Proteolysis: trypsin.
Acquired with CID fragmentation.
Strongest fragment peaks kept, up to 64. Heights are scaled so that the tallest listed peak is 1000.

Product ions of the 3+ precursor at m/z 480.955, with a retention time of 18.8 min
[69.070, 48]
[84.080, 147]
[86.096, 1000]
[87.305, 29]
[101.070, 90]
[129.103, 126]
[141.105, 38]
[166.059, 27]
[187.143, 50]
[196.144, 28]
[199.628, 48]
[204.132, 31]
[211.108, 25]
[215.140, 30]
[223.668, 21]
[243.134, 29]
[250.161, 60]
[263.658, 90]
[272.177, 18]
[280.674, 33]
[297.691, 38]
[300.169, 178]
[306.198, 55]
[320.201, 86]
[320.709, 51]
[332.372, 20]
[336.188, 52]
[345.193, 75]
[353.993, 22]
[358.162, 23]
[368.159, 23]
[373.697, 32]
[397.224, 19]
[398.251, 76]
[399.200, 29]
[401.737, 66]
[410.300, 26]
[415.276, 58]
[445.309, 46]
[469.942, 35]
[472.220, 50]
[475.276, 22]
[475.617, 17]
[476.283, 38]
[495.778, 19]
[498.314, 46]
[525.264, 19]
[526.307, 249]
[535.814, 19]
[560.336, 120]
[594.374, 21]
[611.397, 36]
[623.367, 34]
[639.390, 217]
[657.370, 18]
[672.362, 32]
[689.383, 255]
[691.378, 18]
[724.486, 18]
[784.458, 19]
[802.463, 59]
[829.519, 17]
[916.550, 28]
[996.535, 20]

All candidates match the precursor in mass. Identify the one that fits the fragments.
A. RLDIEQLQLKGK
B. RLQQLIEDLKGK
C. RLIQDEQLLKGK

RLQQLIEDLKGK, listed as B.

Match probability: 99%
Ion assignments: Imm-K-NH3 (84.080), Imm-L/I (86.096), Imm-Q (101.070), y_1-H2O (129.103), b_3 2+ (199.628), y_2 (204.132), internal-IE (243.134), b_4 2+ (263.658), y_5 2+ (280.674), b_5 2+ (320.201), y_6-H2O 2+ (336.188), y_6 2+ (345.193), internal-IED (358.162), b_3 (398.251), y_7 2+ (401.737), y_4 (445.309), prec-NH3 3+ (475.276), a_4 (498.314), b_4 (526.307), y_5 (560.336), a_5 (611.397), b_5 (639.390), y_6-NH3 (672.362), y_6 (689.383), y_7-H2O (784.458), y_7 (802.463), b_8 (996.535)